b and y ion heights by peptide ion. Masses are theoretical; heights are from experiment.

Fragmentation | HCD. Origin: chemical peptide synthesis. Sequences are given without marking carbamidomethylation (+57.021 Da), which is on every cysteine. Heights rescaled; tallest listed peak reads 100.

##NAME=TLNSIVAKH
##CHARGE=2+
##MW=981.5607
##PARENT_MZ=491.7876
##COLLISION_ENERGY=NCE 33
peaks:
156.077[99.0] y1
215.139[66.0] b2
284.172[30.0] y2
329.182[11.0] b3
355.209[39.0] y3
384.722[20.0] y7^2+
416.214[10.0] b4
441.264[13.0] y8^2+
454.277[48.0] y4
567.361[25.0] y5
654.393[43.0] y6
768.436[100.0] y7
881.520[4.0] y8
END

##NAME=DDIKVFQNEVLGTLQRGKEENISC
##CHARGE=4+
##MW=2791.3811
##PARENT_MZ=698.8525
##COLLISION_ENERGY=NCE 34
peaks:
179.048[100.0] y1
231.061[25.0] b2
266.081[56.0] y2
344.145[12.0] b3
359.692[2.0] b6^2+
379.165[4.0] y3
423.721[6.0] b7^2+
472.240[10.0] b4
480.743[10.0] b8^2+
493.208[3.0] y4
545.264[19.0] b9^2+
571.309[26.0] b5
667.330[6.0] y11^2+
681.372[7.0] b18^3+
717.854[5.0] y12^2+
718.377[23.0] b6
746.365[70.0] y13^2+
802.907[88.0] y14^2+
817.088[2.0] y21^3+
846.436[19.0] b7
852.441[33.0] y15^2+
916.962[7.0] y16^2+
960.479[13.0] b8
973.984[3.0] y17^2+
1089.521[14.0] b9
1188.589[3.0] b10
END

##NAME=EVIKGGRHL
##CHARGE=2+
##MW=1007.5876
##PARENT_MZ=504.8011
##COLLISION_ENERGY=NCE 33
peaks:
132.102[1.0] y1
229.118[37.0] b2
269.161[5.0] y2
334.204[35.0] y6^2+
342.202[3.0] b3
370.724[3.0] b7^2+
390.746[24.0] y7^2+
425.262[3.0] y3
439.254[23.0] b8^2+
440.280[6.0] y8^2+
482.283[7.0] y4
539.305[100.0] y5
667.400[78.0] y6
740.441[7.0] b7
780.484[36.0] y7
END

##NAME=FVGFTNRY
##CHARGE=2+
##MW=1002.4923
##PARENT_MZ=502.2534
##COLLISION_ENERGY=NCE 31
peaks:
247.144[16.0] b2
304.166[5.0] b3
452.225[2.0] y3
553.273[11.0] y4
700.341[6.0] y5
757.363[100.0] y6
856.431[7.0] y7
END

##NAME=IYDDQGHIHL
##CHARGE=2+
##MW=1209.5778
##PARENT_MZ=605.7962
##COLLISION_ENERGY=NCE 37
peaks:
132.102[5.0] y1
269.161[100.0] y2
277.155[17.0] b2
382.245[18.0] y3
392.182[5.0] b3
519.304[14.0] y4
576.325[24.0] y5
704.384[8.0] y6
819.411[27.0] y7
829.348[34.0] b7
934.438[60.0] y8
1097.501[30.0] y9
END

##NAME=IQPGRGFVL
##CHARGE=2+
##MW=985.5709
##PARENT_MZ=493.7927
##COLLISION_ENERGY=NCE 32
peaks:
132.102[3.0] y1
242.150[13.0] b2
373.221[8.0] y7^2+
428.245[5.0] b8^2+
648.383[2.0] y6
745.436[100.0] y7
756.415[1.0] b7
873.494[1.0] y8
END

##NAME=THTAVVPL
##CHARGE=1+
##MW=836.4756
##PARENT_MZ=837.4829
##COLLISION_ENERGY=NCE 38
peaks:
229.155[11.0] y2
239.114[100.0] b2
340.162[39.0] b3
411.199[43.0] b4
510.267[31.0] b5
609.336[3.0] b6
END

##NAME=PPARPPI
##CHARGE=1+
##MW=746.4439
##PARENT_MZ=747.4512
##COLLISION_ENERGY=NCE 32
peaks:
195.113[3.0] b2
229.155[4.0] y2
266.150[4.0] b3
326.207[28.0] y3
422.251[100.0] b4
482.309[3.0] y4
519.304[2.0] b5
553.346[3.0] y5
616.357[2.0] b6
650.398[4.0] y6
END

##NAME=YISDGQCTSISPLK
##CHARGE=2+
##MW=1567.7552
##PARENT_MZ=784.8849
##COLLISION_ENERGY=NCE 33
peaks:
147.113[34.1] y1
260.197[18.2] y2
277.155[47.7] b2
357.250[100.0] y3
364.187[9.1] b3
444.282[100.0] y4
453.242[4.5] y8^2+
479.214[4.5] b4
557.366[13.6] y5
644.398[22.7] y6
664.294[2.3] b6
703.353[2.3] y13^2+
745.445[25.0] y7
905.476[36.4] y8
1033.535[6.8] y9
1090.556[27.3] y10
1205.583[15.9] y11
1292.615[97.7] y12
END

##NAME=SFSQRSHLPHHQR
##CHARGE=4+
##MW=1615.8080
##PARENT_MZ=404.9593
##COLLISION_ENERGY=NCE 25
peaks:
175.119[1.0] y1
220.622[6.0] y3^2+
235.108[5.0] b2
289.151[3.0] y4^2+
303.178[2.0] y2
337.678[16.0] y5^2+
389.880[1.0] y9^3+
394.220[2.0] y6^2+
432.566[4.0] y10^3+
440.236[6.0] y3
461.576[100.0] y11^3+
472.241[2.0] b8^2+
510.599[20.0] y12^3+
577.295[2.0] y4
589.297[1.0] b10^2+
674.348[11.0] y5
END

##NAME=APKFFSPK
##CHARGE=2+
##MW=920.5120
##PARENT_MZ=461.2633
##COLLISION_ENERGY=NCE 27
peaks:
147.113[3.0] y1
169.097[12.0] b2
244.166[14.0] y2
297.192[4.0] b3
331.198[6.0] y3
377.218[23.0] y6^2+
425.745[100.0] y7^2+
444.261[4.0] b4
478.266[7.0] y4
591.329[2.0] b5
625.334[26.0] y5
678.361[6.0] b6
753.429[22.0] y6
850.482[5.0] y7
END

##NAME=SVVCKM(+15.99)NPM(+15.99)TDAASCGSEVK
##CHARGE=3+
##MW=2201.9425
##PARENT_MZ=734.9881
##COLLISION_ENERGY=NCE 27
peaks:
147.113[7.2] y1
187.108[72.3] b2
246.181[9.6] y2
286.176[22.9] b3
418.194[7.2] b7^2+
446.207[7.2] b4
466.720[6.0] b8^2+
512.224[3.6] y10^2+
519.277[9.6] y5
540.238[10.8] b9^2+
590.762[9.6] b10^2+
648.275[19.3] b11^2+
679.308[19.3] y6
683.794[12.0] b12^2+
684.792[90.4] y13^2+
719.312[7.2] b13^2+
721.337[4.8] b6
766.340[54.2] y7
835.380[41.0] b7
837.377[50.6] y8
879.379[36.1] y16^2+
908.414[37.4] y9
959.394[81.9] y17^2+
1008.928[100.0] y18^2+
1023.441[31.3] y10
1124.489[47.0] y11
1368.577[8.4] y13
END